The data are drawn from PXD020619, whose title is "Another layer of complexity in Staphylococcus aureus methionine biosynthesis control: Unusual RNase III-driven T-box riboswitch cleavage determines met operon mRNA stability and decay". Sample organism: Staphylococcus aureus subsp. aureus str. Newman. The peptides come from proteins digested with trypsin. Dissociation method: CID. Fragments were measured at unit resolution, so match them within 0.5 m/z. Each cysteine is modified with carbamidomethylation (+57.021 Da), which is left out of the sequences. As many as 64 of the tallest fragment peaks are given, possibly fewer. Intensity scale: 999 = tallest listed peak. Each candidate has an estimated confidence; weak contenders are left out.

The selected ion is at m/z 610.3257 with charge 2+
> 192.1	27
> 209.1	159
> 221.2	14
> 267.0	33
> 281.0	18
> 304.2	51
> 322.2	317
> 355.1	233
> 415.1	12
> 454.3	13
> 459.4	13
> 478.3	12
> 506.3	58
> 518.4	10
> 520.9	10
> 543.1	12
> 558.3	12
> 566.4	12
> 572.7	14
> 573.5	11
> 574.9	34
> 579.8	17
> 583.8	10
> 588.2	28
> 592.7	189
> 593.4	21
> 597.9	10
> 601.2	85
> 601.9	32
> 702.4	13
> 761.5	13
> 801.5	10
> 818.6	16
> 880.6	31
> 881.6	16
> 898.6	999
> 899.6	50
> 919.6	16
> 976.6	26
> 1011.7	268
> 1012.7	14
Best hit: AHLPVNENTPK
Estimated confidence: very strong, 99%
Modifications: none
Formula: C53H86N16O17
Monoisotopic mass: 1218.6357 Da
Precursor mass error: +1.0 ppm
Matched intensity: 74%
Bond coverage: 5 of 10
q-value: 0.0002
Protein: Threonine synthase (thrC, A0A0H3KG89)
Residues: 13-23
Taxon: Staphylococcus aureus
Observed mass: 1218.637 Da
Order not shown by the fragments: P4-N6, E7-T9, P10-K11
Peak labels: 898.6 = y8; 322.2 = b3; 1011.7 = y9; 209.1 = b2; 601.2 = precursor-H2O++; 506.3 = y9++; 304.2 = b3-H2O; 899.6 = y8 13C; 574.9 = y10++; 880.6 = y8-H2O; 588.2 = y5; 192.1 = b2-NH3; 976.6 = b9; 881.6 = y8-H2O 13C; 1012.7 = y9 13C